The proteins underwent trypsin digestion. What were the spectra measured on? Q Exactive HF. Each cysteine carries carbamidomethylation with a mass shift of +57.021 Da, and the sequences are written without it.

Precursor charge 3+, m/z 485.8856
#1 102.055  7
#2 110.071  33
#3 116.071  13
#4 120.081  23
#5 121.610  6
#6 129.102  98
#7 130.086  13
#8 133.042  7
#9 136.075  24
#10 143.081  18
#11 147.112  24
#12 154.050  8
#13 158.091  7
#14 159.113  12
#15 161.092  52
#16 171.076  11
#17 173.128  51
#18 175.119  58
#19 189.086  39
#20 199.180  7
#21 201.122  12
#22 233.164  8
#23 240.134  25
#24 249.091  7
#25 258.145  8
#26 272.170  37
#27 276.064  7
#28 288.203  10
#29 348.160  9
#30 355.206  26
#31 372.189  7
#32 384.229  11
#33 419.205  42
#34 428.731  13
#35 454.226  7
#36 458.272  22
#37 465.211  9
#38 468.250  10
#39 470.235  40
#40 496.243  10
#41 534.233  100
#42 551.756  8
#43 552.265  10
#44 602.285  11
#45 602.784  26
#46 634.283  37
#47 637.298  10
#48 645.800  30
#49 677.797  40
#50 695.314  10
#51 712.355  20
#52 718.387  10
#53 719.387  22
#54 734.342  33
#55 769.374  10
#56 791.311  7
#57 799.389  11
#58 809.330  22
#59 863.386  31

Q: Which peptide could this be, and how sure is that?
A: TSM(ox)EKESIDM(ox)PR (high, 99%)

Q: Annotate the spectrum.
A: y4 (534.233), y1 (175.119), a2 (161.092), int. SI-CO (173.128), y3 (419.205), y4-CH4SO (470.235), y11++ (677.797), b2 (189.086), y10++ (634.283), y2 (272.170), y6 (734.342), y7 (863.386), y11-CH4SO++ (645.800), y3-CH4SO (355.206), int. EK-H2O (240.134), b7 (809.330), int. SI (201.122), y7-CH4SO (799.389), y10-CH4SO++ (602.285), b2-H2O (171.076), y8++ (496.243), y9-H2O++ (551.756), int. EK (258.145), b7-H2O (791.311), y1-NH3 (158.091), imm(E) (102.055)